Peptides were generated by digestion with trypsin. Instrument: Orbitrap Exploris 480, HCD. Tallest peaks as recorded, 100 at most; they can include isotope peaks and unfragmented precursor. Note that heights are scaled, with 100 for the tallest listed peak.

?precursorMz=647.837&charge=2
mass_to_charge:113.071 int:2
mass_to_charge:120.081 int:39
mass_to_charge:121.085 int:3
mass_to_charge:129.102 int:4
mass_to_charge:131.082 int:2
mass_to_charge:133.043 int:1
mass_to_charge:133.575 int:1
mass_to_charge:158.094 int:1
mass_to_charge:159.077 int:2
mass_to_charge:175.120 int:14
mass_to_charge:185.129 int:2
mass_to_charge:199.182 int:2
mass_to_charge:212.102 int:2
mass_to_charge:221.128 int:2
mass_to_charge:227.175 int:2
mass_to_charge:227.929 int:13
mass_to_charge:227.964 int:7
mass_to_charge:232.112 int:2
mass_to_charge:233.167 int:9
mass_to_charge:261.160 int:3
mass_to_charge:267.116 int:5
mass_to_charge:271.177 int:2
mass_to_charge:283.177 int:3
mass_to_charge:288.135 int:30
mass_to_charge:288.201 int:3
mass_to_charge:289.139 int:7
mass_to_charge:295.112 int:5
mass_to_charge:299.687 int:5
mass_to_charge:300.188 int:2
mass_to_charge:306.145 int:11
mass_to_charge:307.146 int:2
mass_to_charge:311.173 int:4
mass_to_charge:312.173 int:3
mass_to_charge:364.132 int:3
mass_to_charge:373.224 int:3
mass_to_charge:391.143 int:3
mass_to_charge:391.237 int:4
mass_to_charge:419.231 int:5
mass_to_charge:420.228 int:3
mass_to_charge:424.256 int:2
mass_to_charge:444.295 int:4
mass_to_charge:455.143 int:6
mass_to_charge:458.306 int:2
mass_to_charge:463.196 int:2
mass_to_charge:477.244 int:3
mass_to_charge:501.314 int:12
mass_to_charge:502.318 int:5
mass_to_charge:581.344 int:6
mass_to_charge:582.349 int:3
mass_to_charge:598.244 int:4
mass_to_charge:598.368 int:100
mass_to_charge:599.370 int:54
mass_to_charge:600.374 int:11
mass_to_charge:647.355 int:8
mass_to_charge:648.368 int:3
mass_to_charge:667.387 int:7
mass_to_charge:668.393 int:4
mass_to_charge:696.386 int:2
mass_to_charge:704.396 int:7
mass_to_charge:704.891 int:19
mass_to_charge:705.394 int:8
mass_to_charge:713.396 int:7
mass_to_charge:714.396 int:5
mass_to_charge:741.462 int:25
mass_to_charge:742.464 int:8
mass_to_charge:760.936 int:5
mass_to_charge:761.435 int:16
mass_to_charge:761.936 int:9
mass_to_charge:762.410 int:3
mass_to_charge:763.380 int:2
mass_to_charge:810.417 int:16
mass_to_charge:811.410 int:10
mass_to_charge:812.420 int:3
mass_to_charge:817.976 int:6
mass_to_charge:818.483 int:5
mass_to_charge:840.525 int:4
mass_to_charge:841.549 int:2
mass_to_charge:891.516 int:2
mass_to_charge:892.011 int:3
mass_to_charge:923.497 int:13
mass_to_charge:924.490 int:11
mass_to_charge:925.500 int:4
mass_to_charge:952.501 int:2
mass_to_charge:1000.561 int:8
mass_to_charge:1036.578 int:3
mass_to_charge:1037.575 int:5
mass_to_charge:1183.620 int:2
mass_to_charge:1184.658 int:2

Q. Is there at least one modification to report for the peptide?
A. Yes, it has oxidation on M1 and carbamidomethylation on C3.

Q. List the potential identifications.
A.
1) M[+15.9949]FC[+57.0215]VPSVIVAR: 0.99

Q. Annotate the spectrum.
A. 120.081 (immonium F), 741.462 (y7+), 175.120 (y1+), 742.464 (y7+ iso1), 1000.561 (y9+), 455.143 (b3+), 267.116 (a2+), 295.112 (b2+), 840.525 (y8+), 121.085 (immonium F iso1), 391.143 (b3-CH4SO+), 458.306 (y4+), 158.094 (y1-NH3+), 133.043 (immonium C(cam))

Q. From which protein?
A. Carboxylic ester hydrolase (LOC101715800, A0AAX6T9E6, Heterocephalus glaber), residues 423 to 433 (shared; other genes: 1).

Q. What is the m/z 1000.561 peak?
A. The ion at m/z 1000.561 is y9+, corresponding to the last 9 residues (CVPSVIVAR), charge 1+.

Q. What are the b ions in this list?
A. b2 and b3.

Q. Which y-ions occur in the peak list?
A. y1, y4, y7, y8 and y9.